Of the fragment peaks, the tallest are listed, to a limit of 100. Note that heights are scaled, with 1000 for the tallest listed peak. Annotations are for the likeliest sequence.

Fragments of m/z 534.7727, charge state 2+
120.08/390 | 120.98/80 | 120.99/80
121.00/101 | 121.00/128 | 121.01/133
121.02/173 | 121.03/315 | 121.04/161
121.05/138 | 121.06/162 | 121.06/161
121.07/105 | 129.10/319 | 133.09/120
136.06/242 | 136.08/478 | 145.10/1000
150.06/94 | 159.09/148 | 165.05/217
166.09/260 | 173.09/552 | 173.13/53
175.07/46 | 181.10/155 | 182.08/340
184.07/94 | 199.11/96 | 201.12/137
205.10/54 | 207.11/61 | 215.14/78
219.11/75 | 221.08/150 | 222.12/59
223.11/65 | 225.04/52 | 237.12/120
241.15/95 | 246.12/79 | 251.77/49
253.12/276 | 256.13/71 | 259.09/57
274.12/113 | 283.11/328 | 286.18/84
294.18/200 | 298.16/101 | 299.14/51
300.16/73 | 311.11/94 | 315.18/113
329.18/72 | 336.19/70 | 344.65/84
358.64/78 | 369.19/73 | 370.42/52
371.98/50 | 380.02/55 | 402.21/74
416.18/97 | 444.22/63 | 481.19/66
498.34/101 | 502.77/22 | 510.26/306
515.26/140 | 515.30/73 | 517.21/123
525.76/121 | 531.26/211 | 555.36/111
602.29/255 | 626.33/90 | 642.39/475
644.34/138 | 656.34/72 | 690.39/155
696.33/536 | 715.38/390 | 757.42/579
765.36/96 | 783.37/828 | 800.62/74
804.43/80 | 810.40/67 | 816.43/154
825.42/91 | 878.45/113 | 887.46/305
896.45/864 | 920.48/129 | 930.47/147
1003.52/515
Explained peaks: 182.08 [y(1)+ +Y], 253.12 [y(2)+ +A], 510.26 [y(4)+ +KE], 696.33 [y(5)+ +W], 783.37 [y(6)+ +S], 896.45 [y(7)+ +L], 173.09 [b(2)+ +TA], 286.18 [b(3)+ +L], 887.46 [b(8)+], 765.36 [y(6)-H2O+], 878.45 [y(7)-H2O+], 145.10 [a(2)+], 329.18 [int KEA], 402.21 [int SWK], 444.22 [int WKE], 515.26 [int WKEA], 531.26 [int SWKE], 136.08 [imm Y], 159.09 [imm W]
Likeliest peptide: TALSWKEAY (confidence 99%)
Modified residues: none
Molecular formula: C50H73N11O15
Calculated monoisotopic mass: 1067.5288 Da
Share of listed intensity explained: 38%
Bonds covered: 6 of 8
Source protein: Lymphocyte antigen 75 (LY75, O60449)
Protein's organism: Homo sapiens
Measured neutral mass: 1067.531 Da
Order not fixed by the main ion series: T1-A2, K6-E7

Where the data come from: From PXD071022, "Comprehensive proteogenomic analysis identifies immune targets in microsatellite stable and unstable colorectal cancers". The material is from Homo sapiens. Experimental condition: material: primary tumor tissue (sigmoid colon); clinical group: colon adenocarcinoma; extract: HLA class I peptides (W6/32 immunoprecipitation). Note that the peptides were measured with no protease digestion. Note that the instrument was Orbitrap Ascend.